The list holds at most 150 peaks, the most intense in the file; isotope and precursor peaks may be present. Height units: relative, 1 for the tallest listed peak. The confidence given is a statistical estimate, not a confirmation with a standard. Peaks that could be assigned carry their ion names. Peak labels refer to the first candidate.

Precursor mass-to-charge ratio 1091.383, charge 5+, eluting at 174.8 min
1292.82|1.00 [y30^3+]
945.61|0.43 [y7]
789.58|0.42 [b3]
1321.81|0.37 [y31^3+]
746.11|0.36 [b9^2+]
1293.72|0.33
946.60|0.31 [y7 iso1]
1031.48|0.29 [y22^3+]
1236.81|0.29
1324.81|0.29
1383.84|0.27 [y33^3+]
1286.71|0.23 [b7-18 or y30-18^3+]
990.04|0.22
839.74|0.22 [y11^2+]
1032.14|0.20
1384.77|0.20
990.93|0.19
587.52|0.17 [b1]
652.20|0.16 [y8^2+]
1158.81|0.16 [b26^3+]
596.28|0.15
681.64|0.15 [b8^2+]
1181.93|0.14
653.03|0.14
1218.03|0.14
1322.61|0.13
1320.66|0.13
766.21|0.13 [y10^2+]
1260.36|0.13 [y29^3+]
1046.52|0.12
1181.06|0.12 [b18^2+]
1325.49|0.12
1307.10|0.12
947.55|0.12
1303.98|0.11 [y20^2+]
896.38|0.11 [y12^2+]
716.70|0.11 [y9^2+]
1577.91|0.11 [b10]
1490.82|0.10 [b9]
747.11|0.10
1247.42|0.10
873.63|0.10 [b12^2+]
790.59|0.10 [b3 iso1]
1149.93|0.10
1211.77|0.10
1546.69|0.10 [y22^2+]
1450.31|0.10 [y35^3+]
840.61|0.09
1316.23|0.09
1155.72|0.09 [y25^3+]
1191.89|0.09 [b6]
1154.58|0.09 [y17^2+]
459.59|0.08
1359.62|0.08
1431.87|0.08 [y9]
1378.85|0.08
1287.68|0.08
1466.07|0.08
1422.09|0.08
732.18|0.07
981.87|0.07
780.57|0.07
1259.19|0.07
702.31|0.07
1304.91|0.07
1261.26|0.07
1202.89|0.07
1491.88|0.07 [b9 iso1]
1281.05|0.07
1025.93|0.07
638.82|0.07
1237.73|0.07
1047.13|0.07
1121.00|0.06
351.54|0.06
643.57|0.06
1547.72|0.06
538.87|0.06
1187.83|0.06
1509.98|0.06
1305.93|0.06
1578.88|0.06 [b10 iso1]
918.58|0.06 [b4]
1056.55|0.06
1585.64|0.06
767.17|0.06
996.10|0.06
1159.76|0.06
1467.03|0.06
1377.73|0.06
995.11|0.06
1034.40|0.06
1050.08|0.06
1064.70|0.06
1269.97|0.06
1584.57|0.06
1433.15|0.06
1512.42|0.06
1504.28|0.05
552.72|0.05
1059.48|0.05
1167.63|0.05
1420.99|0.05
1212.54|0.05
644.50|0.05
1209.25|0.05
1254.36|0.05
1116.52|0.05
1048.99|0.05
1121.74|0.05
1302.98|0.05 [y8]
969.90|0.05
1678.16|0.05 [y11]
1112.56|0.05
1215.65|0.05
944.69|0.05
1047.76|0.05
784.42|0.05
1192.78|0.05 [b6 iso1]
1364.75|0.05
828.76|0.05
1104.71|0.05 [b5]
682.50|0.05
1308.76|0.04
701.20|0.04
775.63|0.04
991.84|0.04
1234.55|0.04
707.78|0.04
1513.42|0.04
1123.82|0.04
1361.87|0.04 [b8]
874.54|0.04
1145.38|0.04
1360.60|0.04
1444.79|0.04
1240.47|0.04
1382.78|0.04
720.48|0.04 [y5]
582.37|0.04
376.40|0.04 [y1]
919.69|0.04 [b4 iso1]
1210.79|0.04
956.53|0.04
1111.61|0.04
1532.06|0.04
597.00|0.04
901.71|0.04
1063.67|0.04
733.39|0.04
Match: [TMT6plex]-K[TMT6plex]DSEWSLGESPAGGEEQDK[TMT6plex]QNANSQLSTLFVEK[TMT6plex]PQTGSVK[TMT6plex] picked at isotope +1 (low); [TMT6plex]-K[TMT6plex]DSEWSLGESPAGGEEQDK[TMT6plex]QNAN[Deamidated]SQLSTLFVEK[TMT6plex]PQTGSVK[TMT6plex] (very low); [TMT6plex]-K[TMT6plex]DSEWSLGESPAGGEEQDK[TMT6plex]QNANSQ[Deamidated]LSTLFVEK[TMT6plex]PQTGSVK[TMT6plex] (very low); [TMT6plex]-K[TMT6plex]DSEWSLGESPAGGEEQDK[TMT6plex]QN[Deamidated]ANSQLSTLFVEK[TMT6plex]PQTGSVK[TMT6plex] (very low)
Source protein: MyBP-C slow (Mybpc1, G0YZM8)
Taxon: Mus musculus

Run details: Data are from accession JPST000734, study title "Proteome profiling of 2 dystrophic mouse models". The sample derives from Mus musculus. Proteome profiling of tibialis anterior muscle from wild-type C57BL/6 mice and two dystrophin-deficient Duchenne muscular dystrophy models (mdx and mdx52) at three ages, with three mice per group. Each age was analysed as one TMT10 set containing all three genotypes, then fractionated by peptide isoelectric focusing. Experimental condition: strain: C57BL/6 background; material: tibialis anterior muscle; health: mixed: healthy and Duchenne muscular dystrophy models; time: 16 weeks of age; multiplexed genotypes: wild type, mdx, mdx52 (3 mice each). The proteins had been digested by trypsin. Mass spectrometer: Q Exactive. Fragmentation method: CID. Expect fragment mass errors of up to 0.5 m/z.